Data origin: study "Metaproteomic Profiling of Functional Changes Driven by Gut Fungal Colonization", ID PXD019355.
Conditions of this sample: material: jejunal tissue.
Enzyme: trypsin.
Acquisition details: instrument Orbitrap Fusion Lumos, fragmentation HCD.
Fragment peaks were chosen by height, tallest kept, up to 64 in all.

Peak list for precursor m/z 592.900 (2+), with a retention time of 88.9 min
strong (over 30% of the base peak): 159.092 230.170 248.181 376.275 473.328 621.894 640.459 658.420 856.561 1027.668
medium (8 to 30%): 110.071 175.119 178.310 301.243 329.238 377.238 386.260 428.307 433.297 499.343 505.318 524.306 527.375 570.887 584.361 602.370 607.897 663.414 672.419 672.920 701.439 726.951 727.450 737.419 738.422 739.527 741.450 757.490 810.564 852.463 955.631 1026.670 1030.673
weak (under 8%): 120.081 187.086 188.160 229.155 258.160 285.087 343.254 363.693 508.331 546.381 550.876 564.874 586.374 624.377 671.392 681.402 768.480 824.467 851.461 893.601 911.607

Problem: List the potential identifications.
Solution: [TMT6plex]-VVVLVATVR, secure, 99%

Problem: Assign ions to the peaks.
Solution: 175.119 [y1]; 230.170 [tag ion]; 301.243 [a1]; 329.238 [b1]; 428.307 [b2]; 527.375 [b3]; 640.459 [b4]; 658.420 [y6]; 739.527 [b5]; 757.490 [y7]; 810.564 [b6]; 856.561 [y8]; 893.601 [b7-H2O]; 911.607 [b7]

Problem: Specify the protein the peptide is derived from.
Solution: C-1-tetrahydrofolate synthase, cytoplasmic (Mthfd1, Q922D8), residues 694 to 702; the same sequence is also encoded elsewhere (other genes: 1).

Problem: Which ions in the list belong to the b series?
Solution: b1, b2, b3, b4, b5, b6 and b7.

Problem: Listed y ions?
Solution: y1, y6, y7 and y8.

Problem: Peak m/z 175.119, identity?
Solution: m/z 175.119 is identified as y1, representing the last residue (R), charge 1+.